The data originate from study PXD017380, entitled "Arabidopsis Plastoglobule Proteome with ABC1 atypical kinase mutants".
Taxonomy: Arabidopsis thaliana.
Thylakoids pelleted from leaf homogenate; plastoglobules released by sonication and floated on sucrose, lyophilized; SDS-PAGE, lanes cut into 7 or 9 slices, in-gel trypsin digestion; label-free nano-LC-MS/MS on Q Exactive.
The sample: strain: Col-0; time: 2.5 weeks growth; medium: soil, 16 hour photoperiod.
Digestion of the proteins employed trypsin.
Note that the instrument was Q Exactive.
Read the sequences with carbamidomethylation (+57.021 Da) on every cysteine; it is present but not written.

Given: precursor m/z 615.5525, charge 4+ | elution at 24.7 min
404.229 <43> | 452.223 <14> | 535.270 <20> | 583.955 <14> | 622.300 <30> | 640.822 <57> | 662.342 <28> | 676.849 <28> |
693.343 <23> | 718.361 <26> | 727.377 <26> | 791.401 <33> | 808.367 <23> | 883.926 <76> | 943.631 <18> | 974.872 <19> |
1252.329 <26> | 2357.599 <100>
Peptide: RQEEGEGRPLQATQADASMGATR
Confidence: 90%
Mods: none
Elemental formula: C97H163N35O38S
Calculated mass: 2458.1619 Da
Matched intensity: 49%
Bond coverage: 6 of 22
Measured neutral mass: 2458.181 Da
Residues whose order the peaks leave open: R1-Q11, A12-A15, G20-R23
Peak labels:
404.229 y4
535.270 y5
622.300 y6
640.822 b11++
693.343 y7
718.361 b13-NH3++
808.367 y8
883.926 b16++